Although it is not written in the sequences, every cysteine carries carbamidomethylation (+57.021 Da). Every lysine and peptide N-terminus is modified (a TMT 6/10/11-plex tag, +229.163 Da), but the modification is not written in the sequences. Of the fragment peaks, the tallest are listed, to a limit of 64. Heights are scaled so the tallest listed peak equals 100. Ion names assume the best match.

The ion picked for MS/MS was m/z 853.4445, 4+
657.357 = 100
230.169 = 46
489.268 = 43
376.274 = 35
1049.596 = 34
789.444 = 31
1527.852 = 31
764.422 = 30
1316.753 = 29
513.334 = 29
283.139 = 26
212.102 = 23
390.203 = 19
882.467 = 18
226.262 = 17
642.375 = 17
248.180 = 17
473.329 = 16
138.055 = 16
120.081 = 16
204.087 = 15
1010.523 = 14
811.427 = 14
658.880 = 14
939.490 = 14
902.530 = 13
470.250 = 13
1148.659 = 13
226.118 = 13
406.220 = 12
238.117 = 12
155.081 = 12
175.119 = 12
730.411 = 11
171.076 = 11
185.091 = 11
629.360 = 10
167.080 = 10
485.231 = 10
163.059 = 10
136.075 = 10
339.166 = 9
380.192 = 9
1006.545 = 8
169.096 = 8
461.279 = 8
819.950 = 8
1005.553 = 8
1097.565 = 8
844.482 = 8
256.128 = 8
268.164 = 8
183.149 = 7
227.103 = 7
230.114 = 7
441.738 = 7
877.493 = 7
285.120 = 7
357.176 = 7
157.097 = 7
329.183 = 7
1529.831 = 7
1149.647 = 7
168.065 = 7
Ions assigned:
imm F 120.081
internal PG 155.081
internal SP-CO 157.097
internal SP-H2O 167.080
internal PA 169.096
internal SP 185.091
internal PN 212.102
internal QP 226.118
internal TQ 230.114
tag ion 230.169
internal PSA-H2O 238.117
internal PSA 256.128
internal VPA 268.164
internal NPA 283.139
internal PSAT 357.176
y1 376.274
internal PNPA 380.192
b1 390.203
internal PSATQ 485.231
b2 489.268
y2 513.334
a4 629.360
y3 642.375
b4 657.357
y9²⁺ 658.880
y11²⁺ 764.422
y4 789.444
b6 811.427
y12-NH3²⁺ 819.950
b7 882.467
y5 902.530
b8 939.490
y16²⁺ 1006.545
b9 1010.523
y6 1049.596
b10 1097.565
y7 1148.659
y9 1316.753
y11 1527.852
Peptide call: CVPAPGAGASGGTSPSATQPNPAVFIFEHK
Estimated confidence: 0.99
Mods: only the fixed ones
Chemical formula: C146[13C]8H238N38[15N]2O45S
Precursor error: -0.2 ppm
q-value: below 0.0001
Species: Homo sapiens
Neutral mass: 3409.749 Da
Residues whose order the peaks leave open: P3-A4, P5-G6, G11-S14, P15-Q19, P20-N21, P22-A23

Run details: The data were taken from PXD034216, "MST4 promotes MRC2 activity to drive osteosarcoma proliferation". Sample: Homo sapiens. Sample conditions: strain: SaOS-2; material: osteosarcoma cells; tmt mix: MST4 overexpression and empty vector control, three replicates each. Proteins were proteolysed with trypsin. Acquisition: HCD on Orbitrap Fusion.